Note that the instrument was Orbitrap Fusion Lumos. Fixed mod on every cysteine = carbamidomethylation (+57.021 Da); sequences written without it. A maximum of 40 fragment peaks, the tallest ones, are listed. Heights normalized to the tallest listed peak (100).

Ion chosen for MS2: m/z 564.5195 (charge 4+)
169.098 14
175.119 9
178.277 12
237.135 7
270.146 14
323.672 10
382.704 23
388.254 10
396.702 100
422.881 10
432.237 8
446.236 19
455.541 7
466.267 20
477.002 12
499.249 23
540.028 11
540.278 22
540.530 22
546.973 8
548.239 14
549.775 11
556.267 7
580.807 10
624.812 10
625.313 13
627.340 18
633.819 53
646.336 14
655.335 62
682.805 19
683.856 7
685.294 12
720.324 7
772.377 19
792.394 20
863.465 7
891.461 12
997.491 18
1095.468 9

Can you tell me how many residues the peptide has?
The peptide is 21 residues long.

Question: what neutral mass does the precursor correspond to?
2254.049 Da = 4 × (m/z − 1.00728).

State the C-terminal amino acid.
Arginine (R)

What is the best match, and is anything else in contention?
1. RGPGMGVHVPATPQGS(ph)PMKDR [99%]

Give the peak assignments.
internal-PA at 169.098 | y1 at 175.119 | internal-VH at 237.135 | internal-PAT at 270.146 | y5^2 at 323.672 | b8^2 at 396.702 | b9^2 at 446.236 | y12^3 at 455.541 | b5 at 499.249 | precursor-98^4 at 540.028 | precursor-98^4+i at 540.278 | precursor-98^4+2i at 540.530 | y9^2 at 548.239 | y10-98^2 at 549.775 | b6 at 556.267 | b12^2 at 580.807 | a7 at 627.340 | y12-98^2 at 633.819 | y5 at 646.336 | b7 at 655.335 | y12^2 at 682.805 | y7-98 at 772.377 | b8 at 792.394 | a9 at 863.465 | b9 at 891.461 | y9-98 at 997.491 | y9 at 1095.468